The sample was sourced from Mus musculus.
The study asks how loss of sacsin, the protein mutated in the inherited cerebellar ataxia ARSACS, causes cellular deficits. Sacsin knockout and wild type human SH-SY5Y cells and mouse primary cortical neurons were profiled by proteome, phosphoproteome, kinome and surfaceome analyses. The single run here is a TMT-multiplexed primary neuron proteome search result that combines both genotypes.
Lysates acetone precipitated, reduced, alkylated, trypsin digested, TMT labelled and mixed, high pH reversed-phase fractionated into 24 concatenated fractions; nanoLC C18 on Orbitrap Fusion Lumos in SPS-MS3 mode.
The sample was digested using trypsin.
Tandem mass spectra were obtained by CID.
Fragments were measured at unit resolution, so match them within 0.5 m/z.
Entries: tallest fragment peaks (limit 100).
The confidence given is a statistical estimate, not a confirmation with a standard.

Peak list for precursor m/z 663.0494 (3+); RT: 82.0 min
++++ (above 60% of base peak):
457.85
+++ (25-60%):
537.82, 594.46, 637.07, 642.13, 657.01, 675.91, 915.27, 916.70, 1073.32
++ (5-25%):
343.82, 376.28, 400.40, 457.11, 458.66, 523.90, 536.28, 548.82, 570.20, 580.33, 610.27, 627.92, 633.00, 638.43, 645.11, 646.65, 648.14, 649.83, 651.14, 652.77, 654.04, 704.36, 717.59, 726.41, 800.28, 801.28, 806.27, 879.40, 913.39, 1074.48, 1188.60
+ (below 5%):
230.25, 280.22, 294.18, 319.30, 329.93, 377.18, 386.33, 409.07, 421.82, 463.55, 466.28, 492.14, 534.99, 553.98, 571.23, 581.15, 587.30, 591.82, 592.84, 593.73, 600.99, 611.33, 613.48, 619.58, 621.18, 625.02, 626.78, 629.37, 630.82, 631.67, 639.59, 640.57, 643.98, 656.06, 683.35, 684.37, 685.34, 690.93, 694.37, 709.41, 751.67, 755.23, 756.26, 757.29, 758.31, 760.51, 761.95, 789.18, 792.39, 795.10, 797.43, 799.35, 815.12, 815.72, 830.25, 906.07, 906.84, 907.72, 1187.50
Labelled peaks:
376.28	y1 +K(+229.16)
536.28	y2 +C(+57.02)
637.07	y3 +T
800.28	y4 +Y
913.39	y5 +L
457.11	y5(2+)
1073.32	y6 +C(+57.02)
651.14	y8(2+) +ID
587.30	b1 +(+229.16)-K(+229.16)
799.35	b3 +VI
400.40	b3(2+)
537.82	b5(2+) +DC(+57.02)
1187.50	b6 +L
675.91	b7(2+) +Y
726.41	b8(2+) +T
806.27	b9(2+) +C(+57.02)
594.46	b6(2+) or y7(2+)
657.01	prec-H2O(3+)
377.18	y1 M+1
801.28	y4 M+1
Candidates:
#1 (+229.16)-K(+229.16)VIDC(+57.02)LYTC(+57.02)K(+229.16) 99%
Modified residues: a TMT 6/10/11-plex tag on the N-terminus, a TMT 6/10/11-plex tag on K1, carbamidomethylation on C5, carbamidomethylation on C9 and a TMT 6/10/11-plex tag on K10; Chemical formula: C80[13C]12H154N17[15N]3O23S2; Error: +0.7 ppm; Matched intensity: 41%; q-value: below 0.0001; Protein: Calsyntenin-1 (Clstn1, Q9EPL2); Protein's organism: Mus musculus